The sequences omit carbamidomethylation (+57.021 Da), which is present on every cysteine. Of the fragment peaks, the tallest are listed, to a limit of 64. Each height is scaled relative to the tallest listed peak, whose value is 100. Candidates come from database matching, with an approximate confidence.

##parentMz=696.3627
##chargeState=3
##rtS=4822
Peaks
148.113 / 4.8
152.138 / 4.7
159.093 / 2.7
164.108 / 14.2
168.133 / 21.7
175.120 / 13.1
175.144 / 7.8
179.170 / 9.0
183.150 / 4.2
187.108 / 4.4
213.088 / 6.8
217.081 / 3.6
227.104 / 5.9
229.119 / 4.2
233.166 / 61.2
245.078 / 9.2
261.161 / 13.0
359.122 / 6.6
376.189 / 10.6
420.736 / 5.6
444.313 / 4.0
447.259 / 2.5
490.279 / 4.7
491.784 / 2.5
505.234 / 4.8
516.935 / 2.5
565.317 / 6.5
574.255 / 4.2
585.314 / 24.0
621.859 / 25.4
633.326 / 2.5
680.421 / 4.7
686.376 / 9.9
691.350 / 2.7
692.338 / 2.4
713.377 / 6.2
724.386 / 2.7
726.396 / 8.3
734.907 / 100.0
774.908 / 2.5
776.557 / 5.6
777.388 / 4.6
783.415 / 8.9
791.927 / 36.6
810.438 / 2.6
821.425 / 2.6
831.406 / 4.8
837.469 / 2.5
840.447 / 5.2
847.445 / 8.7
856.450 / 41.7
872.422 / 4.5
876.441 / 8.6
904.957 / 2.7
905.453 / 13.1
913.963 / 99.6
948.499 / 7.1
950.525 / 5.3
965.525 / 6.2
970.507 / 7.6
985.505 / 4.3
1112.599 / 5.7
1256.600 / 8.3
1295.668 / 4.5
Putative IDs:
1) FIDENPELFQLRPAQNR [99%]
Monoisotopic mass: 2086.0596 Da
Error: +3.2 ppm
Cleavages seen: 11 of 16
Neutral mass: 2086.066 Da
What each peak is: 175.120 -> y1 | 217.081 -> int. DE-CO | 227.104 -> int. PE | 229.119 -> int. ID | 233.166 -> a2 | 245.078 -> int. DE | 261.161 -> b2 | 359.122 -> int. DEN | 376.189 -> b3 | 491.784 -> y8^2 | 505.234 -> b4 | 565.317 -> y9^2 | 585.314 -> y5 | 621.859 -> y10^2 | 686.376 -> y11^2 | 724.386 -> y6-NH3 | 726.396 -> y12-NH3^2 | 734.907 -> y12^2 | 783.415 -> y13-NH3^2 | 791.927 -> y13^2 | 837.469 -> y7-NH3 | 847.445 -> y14-H2O^2 | 856.450 -> y14^2 | 904.957 -> y15-H2O^2 | 905.453 -> y15-NH3^2 | 913.963 -> y15^2 | 965.525 -> y8-NH3 | 970.507 -> y16^2 | 1112.599 -> y9-NH3

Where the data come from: The sample originates from Homo sapiens. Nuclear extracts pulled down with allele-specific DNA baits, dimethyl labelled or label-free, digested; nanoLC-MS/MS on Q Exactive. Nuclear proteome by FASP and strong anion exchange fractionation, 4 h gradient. Peptide fragmentation: HCD.